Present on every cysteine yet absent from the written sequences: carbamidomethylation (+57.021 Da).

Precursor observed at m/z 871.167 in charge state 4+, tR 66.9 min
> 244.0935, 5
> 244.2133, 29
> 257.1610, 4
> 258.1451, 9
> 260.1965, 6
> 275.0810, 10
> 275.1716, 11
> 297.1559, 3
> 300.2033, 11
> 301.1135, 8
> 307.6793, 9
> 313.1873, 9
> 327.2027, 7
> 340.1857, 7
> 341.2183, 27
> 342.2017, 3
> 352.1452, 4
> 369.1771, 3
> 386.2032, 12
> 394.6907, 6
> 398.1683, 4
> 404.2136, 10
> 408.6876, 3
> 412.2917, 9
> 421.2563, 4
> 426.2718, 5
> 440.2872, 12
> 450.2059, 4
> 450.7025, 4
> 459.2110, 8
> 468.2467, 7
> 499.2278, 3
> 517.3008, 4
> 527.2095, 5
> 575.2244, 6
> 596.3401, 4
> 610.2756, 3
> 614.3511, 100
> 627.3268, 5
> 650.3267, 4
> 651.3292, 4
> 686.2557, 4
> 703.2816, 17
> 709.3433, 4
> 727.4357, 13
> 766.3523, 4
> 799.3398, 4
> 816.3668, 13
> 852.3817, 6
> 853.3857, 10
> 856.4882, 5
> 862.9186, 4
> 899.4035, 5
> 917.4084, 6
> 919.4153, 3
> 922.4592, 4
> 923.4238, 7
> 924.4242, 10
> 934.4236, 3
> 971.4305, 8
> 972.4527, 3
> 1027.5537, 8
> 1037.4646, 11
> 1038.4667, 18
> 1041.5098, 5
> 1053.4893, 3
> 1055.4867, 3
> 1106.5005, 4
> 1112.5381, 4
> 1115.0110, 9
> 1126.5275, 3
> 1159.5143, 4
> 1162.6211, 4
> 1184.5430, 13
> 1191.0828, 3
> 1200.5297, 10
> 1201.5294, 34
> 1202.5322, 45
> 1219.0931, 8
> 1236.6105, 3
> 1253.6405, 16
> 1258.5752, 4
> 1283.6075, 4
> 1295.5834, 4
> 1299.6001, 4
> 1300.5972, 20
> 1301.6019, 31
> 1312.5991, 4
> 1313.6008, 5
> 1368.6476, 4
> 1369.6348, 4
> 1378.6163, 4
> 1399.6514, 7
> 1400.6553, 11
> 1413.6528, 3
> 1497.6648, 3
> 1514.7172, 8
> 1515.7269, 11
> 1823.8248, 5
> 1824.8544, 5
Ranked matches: {"NCKGDQITQGGVTWNAHVFDPEGNEIPIEQK": 0.99}
Mods: only the fixed ones
Calculated monoisotopic mass: 3480.6368 Da
Explained intensity: 43%
Cleavages seen: 17 of 30
Taxon: Entamoeba histolytica
Precursor neutral mass: 3480.639 Da
Fragment ions:
internal DQ	244.09
y2-H2O	257.16
y2-NH3	258.15
b2	275.08
y2	275.17
internal GDQ	301.11
y5^2	307.68
internal EIP	340.19
b6^2	352.15
y3-H2O	386.20
internal PEGN	398.17
y3	404.21
b7^2	408.69
b8-H2O^2	450.21
b8-NH3^2	450.70
b8^2	459.21
internal PIEQ	468.25
internal HVFD	499.23
y4	517.30
internal PEGNE	527.21
b5	575.22
y5-H2O	596.34
y5	614.35
y11^2	627.33
b6-NH3	686.26
b6	703.28
y6	727.44
b7-NH3	799.34
b7	816.37
b8-H2O	899.40
b8	917.41
b17^2	934.42
b20-NH3^2	1106.50
y19^2	1112.54
b20^2	1115.01
b11	1159.51
y22^2	1219.09
y11-NH3	1236.61
y11	1253.64
b12	1258.58
b24^2	1313.60
y13	1515.73
Probable co-eluting peptide: ILNVVYNASDNDFVR [z=2] - b3 341.22, y3 421.26, b4 440.29, y5 650.33, y7 852.38, y8 923.42, y9 1037.46, y10 1200.53, y11 1299.60

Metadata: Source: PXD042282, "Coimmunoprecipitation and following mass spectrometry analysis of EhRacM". The biological source of the sample is Entamoeba histolytica HM-1:IMSS. Sample details: strain: HM-1:IMSS; material: trophozoites; genotype: empty vector (pEhEx-HA mock); treatment: DSP crosslinking; medium: BIS medium; extract: anti-HA co-immunoprecipitation eluate. Peptides were produced with trypsin as the protease. Instrument for these spectra: Orbitrap Fusion Lumos.